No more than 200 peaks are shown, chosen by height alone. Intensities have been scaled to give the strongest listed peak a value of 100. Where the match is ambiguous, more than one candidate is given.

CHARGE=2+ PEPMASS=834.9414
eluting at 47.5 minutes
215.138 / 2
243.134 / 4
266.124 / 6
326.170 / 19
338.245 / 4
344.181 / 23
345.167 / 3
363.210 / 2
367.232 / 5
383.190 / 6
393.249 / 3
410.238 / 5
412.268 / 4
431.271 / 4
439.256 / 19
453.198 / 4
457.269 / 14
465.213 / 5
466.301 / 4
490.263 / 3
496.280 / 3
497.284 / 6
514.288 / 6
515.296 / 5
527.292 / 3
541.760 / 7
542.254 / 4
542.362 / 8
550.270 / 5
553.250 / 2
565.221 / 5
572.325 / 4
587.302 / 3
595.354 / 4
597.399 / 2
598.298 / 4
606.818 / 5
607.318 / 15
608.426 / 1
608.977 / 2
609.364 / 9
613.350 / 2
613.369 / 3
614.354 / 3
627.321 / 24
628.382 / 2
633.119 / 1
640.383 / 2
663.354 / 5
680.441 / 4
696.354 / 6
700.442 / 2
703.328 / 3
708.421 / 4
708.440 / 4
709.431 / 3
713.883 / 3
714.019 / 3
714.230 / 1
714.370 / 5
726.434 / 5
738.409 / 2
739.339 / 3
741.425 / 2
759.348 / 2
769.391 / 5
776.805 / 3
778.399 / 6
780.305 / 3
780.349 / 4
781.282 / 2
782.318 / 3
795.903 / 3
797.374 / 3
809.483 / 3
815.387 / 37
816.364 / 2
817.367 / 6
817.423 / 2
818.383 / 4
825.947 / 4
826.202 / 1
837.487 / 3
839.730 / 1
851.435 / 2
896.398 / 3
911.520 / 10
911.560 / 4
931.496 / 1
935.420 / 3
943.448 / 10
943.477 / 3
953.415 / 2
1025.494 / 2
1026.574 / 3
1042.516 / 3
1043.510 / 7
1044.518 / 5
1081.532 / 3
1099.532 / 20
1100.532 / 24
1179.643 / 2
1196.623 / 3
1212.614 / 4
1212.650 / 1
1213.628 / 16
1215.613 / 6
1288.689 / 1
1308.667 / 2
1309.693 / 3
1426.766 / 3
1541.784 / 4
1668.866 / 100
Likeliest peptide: IETIIGVQGMHQTNK - 50% or IETILGVQGMHQTNK - 50%
Measured neutral mass: 1667.868 Da
Fragment annotation, taking the likeliest candidate: 490.263 -> y(4), 627.321 -> y(5), 815.387 -> y(7), 943.448 -> y(8), 1042.516 -> y(9), 1099.532 -> y(10), 550.270 -> y(10)++, 1212.614 -> y(11), 606.818 -> y(11)++, 663.354 -> y(12)++, 1426.766 -> y(13), 713.883 -> y(13)++, 778.399 -> y(14)++, 243.134 -> b(2), 344.181 -> b(3), 457.269 -> b(4), 726.434 -> b(7), 911.520 -> b(9), 797.374 -> y(7)-H2O, 1025.494 -> y(9)-NH3, 1081.532 -> y(10)-H2O, 541.760 -> y(10)-NH3++, 598.298 -> y(11)-NH3++, 1308.667 -> y(12)-NH3, 769.391 -> y(14)-H2O++, 326.170 -> b(3)-H2O, 439.256 -> b(4)-H2O, 609.364 -> b(6)-H2O, 708.421 -> b(7)-H2O, 696.354 -> b(13)-NH3++, 215.138 -> a(2), 825.947 -> p-H2O++, 1668.866 -> p, 266.124 -> int. HQ, 709.431 -> b(7)-H2O 13C, 1100.532 -> y(10) 13C

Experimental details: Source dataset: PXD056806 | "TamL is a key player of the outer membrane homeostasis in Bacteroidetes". Organism(s): Flavobacterium johnsoniae. Digestion: trypsin. The peptides were measured on timsTOF Pro.